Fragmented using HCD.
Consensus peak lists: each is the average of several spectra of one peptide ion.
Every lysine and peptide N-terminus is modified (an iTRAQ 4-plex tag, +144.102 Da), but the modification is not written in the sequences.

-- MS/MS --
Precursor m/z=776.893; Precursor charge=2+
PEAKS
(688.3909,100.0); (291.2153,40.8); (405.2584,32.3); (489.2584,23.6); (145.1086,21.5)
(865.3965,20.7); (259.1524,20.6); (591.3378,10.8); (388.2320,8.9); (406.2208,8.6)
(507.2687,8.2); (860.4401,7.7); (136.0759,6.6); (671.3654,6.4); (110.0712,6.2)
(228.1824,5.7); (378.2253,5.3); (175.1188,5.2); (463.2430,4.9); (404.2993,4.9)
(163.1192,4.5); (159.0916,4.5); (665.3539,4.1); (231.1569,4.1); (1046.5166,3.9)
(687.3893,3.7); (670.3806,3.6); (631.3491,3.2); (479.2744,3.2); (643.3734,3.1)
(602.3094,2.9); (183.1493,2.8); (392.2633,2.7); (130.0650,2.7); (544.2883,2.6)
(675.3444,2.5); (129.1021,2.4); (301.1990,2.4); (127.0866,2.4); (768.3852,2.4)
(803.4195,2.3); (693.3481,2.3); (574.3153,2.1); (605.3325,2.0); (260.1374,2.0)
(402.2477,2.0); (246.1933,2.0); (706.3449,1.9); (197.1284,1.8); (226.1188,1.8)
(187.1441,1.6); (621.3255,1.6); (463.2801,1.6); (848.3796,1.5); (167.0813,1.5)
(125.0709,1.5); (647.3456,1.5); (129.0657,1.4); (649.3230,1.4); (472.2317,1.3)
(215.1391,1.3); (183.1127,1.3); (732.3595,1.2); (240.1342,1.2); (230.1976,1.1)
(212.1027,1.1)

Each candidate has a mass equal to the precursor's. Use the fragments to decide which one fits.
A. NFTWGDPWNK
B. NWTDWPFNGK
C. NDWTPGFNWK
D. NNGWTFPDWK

NFTWGDPWNK, candidate A.

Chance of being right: 0.99
Matched peaks: tag ion (145.1086), immonium W (159.0916), a1 (231.1569), b1 (259.1524), y1 (291.2153), a2 (378.2253), y2-NH3 (388.2320), y2 (405.2584), b2 (406.2208), a3 (479.2744), b3-H2O (489.2584), b3 (507.2687), y3-NH3 (574.3153), y3 (591.3378), a4 (665.3539), y4-H2O (670.3806), y4-NH3 (671.3654), b4-H2O (675.3444), y4 (688.3909), b4 (693.3481), b5-H2O (732.3595), precursor-NH3 2+ (768.3852), y5 (803.4195), y6 (860.4401), b6 (865.3965), y7 (1046.5166)